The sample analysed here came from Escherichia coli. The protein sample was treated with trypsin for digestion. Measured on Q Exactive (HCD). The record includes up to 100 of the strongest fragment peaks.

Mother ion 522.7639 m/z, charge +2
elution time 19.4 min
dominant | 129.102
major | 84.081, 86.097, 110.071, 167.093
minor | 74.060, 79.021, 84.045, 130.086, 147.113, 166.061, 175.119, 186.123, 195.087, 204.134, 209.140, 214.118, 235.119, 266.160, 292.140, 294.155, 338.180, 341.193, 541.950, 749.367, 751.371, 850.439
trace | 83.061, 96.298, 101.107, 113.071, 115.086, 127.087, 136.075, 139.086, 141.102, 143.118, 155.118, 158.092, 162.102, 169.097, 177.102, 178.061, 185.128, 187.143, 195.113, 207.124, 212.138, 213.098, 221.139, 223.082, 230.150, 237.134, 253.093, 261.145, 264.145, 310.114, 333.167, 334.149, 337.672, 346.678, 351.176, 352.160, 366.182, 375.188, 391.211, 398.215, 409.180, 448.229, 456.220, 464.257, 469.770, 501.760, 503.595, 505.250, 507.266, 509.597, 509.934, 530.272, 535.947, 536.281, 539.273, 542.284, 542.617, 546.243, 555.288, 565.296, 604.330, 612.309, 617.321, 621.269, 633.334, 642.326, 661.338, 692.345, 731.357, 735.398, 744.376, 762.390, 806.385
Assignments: 84.05 E-H2O immonium | 110.07 H immonium | 136.08 Y immonium | 158.09 y1-NH3 | 167.09 a1 | 175.12 y1 | 214.12 int. VGG | 266.16 a2 | 294.16 b2 | 333.17 b3-H2O | 338.18 y2 | 351.18 b3 | 507.27 b5 | 751.37 y7 | 850.44 y8
Best hit: H[Carbamidomethyl]VGGVAEYR
Probability correct: 35%
Could also be: [Carbamidomethyl]-HVGGVAEYR [30%]
The fragments leave the site open.
Measured neutral mass: 1043.513 Da